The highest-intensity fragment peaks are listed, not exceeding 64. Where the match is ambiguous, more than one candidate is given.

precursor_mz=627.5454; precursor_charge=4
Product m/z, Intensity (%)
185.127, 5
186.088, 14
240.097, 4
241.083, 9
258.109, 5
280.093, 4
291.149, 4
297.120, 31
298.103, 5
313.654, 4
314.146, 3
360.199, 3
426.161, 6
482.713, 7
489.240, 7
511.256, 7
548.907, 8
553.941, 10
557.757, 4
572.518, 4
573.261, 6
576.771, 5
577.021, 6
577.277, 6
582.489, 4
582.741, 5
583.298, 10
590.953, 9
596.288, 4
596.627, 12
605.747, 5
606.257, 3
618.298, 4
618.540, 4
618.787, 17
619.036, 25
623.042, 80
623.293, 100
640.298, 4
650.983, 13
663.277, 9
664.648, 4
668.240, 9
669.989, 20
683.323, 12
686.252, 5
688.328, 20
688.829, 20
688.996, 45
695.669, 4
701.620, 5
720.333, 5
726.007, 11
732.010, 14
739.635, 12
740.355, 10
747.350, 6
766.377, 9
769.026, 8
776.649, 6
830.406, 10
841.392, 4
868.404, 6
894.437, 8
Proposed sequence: QGQEGGYQQRPPGQQQGGHEQGR
Chance of being right: 0.99
Modifications: none; Theoretical neutral mass: 2506.1446 Da; Precursor mass error: +3.1 ppm; Matched intensity: 65%; Backbone bonds with an ion: 14 of 22; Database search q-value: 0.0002; Source protein: Protein argonaute-2 (AGO2, Q9VUQ5); Residues: 265-287; Organism: Drosophila melanogaster; Precursor neutral mass: 2506.152 Da
Matched peaks: 623.293 prec-NH3++++, 623.042 prec-H2O++++, 688.996 y19+++, 297.120 b3-NH3, 669.989 y18+++, 688.829 y13++ isotope, 688.328 y13++, 732.010 y20+++, 186.088 b2, 650.983 y17+++, 596.627 y16+++, 683.323 y6, 830.406 y15++, 553.941 y15+++, 766.377 y14++, 894.437 y16++, 511.256 y14+++, 489.240 y4, 747.350 b14-H2O++, 426.161 b4-NH3, 868.404 y8, 258.109 int. QE, 313.654 y5++, 557.757 b10-H2O++, 240.097 int. QE-H2O, 314.146 b3, 360.199 y3

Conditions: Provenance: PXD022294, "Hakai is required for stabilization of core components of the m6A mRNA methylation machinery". Source organism: Drosophila melanogaster. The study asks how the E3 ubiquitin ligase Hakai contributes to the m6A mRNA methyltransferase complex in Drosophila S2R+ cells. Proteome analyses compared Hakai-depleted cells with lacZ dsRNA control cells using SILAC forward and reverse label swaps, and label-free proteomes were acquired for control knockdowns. Sample details: strain: S2R+; material: cells; silac mix: Hakai knockdown (heavy) vs lacZ control knockdown (light), forward. Proteins were subjected to digestion with trypsin. Instrument used: Q Exactive Plus. Fragmentation used: HCD.